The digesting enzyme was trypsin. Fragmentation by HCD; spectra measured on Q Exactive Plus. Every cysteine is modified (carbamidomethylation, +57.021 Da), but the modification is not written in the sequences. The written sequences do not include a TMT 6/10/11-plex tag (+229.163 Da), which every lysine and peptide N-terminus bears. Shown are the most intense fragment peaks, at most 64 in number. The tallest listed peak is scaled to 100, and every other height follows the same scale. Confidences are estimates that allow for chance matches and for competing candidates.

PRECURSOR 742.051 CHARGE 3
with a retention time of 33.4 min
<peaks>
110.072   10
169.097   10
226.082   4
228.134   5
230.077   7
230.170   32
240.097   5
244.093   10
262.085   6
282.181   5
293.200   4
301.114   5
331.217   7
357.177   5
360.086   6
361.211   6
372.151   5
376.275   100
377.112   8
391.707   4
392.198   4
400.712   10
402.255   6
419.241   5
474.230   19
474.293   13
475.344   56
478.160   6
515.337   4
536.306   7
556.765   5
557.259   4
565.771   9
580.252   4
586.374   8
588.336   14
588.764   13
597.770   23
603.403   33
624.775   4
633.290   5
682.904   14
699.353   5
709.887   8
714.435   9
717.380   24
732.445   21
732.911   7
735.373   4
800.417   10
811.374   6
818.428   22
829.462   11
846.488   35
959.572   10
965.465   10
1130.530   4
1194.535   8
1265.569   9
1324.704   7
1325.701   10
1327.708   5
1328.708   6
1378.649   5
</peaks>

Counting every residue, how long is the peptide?
15 residues in total.

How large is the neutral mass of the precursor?
With 1.00728 as the proton mass, (m/z − 1.00728) × 3 = 2223.131 Da.

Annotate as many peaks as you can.
mz,ion
376.28,y1 +K
475.34,y2 +V
603.40,y3 +Q
732.45,y4 +E
846.49,y5 +N
959.57,y6 +L
361.21,b1 +M
474.29,b2 +L
588.34,b3 +N
717.38,b4 +E
818.43,b5 +T
965.47,b6 +M(ox)
1194.54,b8 +ND
1265.57,b9 +A
1378.65,b10 +L
586.37,y3-NH3
714.44,y4-H2O
829.46,y5-NH3
800.42,b5-H2O
1130.53,b8-CH4SO
226.08,int(NE-H2O)
228.13,int(LN)
230.08,int(ND)
244.09,int(NE)
262.09,int(M(ox)N)
301.11,int(NDA)
357.18,int(LNE)
372.15,int(NEQ)
377.11,int(M(ox)ND)
478.16,int(TM(ox)ND)
230.17,intact tag

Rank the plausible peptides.
- MLNETM(ox)NDALNEQVK [very high, 99%]

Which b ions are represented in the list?
b1, b2, b3, b4, b5, b6, b8, b9 and b10.

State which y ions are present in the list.
y1, y2, y3, y4, y5 and y6.

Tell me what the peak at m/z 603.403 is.
The peak at m/z 603.403 is the ion y3, which here means the last 3 residues (QVK), charge 1+.